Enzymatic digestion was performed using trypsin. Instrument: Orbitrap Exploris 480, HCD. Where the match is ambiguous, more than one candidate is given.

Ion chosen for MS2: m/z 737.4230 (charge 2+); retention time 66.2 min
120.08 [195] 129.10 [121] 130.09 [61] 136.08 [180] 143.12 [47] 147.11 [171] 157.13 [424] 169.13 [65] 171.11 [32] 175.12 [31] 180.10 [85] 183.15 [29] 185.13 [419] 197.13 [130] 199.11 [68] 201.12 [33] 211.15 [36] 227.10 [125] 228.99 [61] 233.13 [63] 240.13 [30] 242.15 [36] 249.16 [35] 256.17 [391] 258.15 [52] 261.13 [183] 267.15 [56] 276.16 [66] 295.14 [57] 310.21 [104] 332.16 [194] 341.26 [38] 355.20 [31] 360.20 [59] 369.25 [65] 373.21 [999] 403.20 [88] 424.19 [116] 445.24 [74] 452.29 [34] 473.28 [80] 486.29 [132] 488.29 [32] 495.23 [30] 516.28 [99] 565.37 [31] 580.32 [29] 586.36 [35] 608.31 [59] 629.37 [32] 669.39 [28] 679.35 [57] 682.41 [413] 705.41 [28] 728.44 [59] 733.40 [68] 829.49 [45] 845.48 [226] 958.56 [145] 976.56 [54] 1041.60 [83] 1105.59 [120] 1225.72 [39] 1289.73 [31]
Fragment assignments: 147.11 [y1] | 276.16 [y2] | 373.21 [y3] | 486.29 [y4] | 682.41 [y6] | 845.48 [y7] | 958.56 [y8] | 1105.59 [y9] | 1289.73 [y11] | 185.13 [b2] | 256.17 [b3] | 369.25 [b4] | 516.28 [b5] | 629.37 [b6] | 129.10 [y1-H2O] | 130.09 [y1-NH3] | 258.15 [y2-H2O] | 355.20 [y3-H2O] | 1041.60 [y9-CH4SO] | 1225.72 [y11-CH4SO] | 452.29 [b5-CH4SO] | 565.37 [b6-CH4SO] | 728.44 [b7-CH4SO] | 157.13 [a2] | 341.26 [a4] | 488.29 [a5] | 169.13 [internal PV-CO] | 183.15 [internal IP-CO] | 197.13 [internal PV] | 199.11 [internal PE-CO] | 211.15 [internal IP] | 227.10 [internal PE] | 233.13 [internal LM(+15.99)-CO] | 261.13 [internal LM(+15.99)] | 310.21 [internal PVI] | 332.16 [internal ALM(+15.99)] | 424.19 [internal M(+15.99)LY] | 136.08 [Imm-Y]
Proposed peptides:
- AIALM(+15.99)LYPVIPEK: 0.99
Monoisotopic mass: 1472.8313 Da; Precursor error: +0.1 ppm; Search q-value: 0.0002; Precursor neutral mass: 1472.831 Da